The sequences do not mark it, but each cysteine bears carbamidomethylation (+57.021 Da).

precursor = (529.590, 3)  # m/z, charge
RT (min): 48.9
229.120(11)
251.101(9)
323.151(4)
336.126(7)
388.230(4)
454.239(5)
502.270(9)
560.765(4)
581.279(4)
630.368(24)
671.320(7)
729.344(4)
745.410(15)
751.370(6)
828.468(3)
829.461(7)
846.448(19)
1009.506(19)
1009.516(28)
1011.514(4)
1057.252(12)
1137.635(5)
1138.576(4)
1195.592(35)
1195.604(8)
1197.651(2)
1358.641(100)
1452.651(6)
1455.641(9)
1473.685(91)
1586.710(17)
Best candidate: IDYGEYTDKNNVR
Chance of being right: 99%
Runners-up: none
Molecular formula: C68H103N19O25; Explained intensity: 73%; Bond coverage: 10 of 12; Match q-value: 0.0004; Measured neutral mass: 1585.748 Da; Residues whose order the peaks leave open: N11-R13
Peak labels:
229.120: b2
388.230: y3
502.270: y4
560.765: y9-H2O^2+
630.368: y5
671.320: y11-NH3^2+
745.410: y6
846.448: y7
1009.506: y8
1138.576: y9
1195.592: y10
1358.641: y11
1455.641: y12-H2O
1473.685: y12

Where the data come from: The sample originates from Xenopus laevis. Sample conditions: material: chromatin immunoprecipitate from sperm nuclei replicated in egg extract; extract: formaldehyde cross-linked chromatin immunoprecipitation, in-gel tryptic digest. Peptides were produced with trypsin as the protease. Which instrument? TripleTOF 4600.